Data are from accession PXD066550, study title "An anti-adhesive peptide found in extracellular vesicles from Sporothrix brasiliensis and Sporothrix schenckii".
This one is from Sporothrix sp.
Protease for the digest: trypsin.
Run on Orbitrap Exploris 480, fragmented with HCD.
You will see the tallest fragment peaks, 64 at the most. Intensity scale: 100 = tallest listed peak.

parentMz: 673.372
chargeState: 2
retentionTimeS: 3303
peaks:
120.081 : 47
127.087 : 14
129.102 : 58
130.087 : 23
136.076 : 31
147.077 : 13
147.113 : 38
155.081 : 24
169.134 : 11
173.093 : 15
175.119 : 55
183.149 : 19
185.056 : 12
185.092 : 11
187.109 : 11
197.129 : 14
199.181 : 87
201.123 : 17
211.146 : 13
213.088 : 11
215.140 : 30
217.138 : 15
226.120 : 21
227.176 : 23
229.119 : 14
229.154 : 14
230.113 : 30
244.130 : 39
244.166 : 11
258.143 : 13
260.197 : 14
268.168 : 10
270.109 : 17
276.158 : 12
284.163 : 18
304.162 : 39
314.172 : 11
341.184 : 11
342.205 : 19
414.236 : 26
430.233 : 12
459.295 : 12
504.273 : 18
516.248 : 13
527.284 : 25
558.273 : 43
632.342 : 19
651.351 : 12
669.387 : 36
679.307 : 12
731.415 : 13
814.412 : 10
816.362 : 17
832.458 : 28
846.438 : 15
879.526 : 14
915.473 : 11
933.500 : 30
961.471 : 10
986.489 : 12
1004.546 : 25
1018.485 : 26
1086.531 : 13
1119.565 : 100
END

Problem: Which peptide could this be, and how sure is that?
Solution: IIDATTVQSIER
P(correct): 99%

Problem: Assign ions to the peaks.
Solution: 1119.565 y_10, 199.181 a_2, 175.119 y_1, 304.162 y_2, 933.500 y_8, 832.458 y_7, 1004.546 y_9, 227.176 b_2, 342.205 b_3, 632.342 y_5, 504.273 y_4, 731.415 y_6, 430.233 int TTVQ, 915.473 y_8-H2O